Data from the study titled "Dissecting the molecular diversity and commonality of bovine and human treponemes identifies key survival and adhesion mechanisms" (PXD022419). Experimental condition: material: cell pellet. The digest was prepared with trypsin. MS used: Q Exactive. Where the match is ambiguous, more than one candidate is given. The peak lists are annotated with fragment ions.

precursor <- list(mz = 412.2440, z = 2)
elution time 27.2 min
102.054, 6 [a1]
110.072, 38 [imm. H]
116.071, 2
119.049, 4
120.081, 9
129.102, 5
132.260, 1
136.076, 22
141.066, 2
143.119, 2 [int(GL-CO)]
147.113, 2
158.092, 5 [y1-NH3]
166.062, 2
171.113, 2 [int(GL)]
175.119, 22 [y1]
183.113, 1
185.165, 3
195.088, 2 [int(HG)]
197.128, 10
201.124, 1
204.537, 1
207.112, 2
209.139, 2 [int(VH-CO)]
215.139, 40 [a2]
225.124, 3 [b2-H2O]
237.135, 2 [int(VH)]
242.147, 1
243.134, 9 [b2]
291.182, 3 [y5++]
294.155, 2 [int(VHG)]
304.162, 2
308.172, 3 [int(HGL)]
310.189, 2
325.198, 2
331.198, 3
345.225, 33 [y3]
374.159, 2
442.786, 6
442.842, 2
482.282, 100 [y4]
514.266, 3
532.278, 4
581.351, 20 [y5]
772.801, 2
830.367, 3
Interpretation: ELVHGLR, high, 85%
Modified residues: none; Error: +2.7 ppm; Cleavages seen: 4 of 6; Protein match: Uncharacterized protein (HMPREF9195_00429, A0AA87NTM1); Location: 747-753; Observed mass: 822.473 Da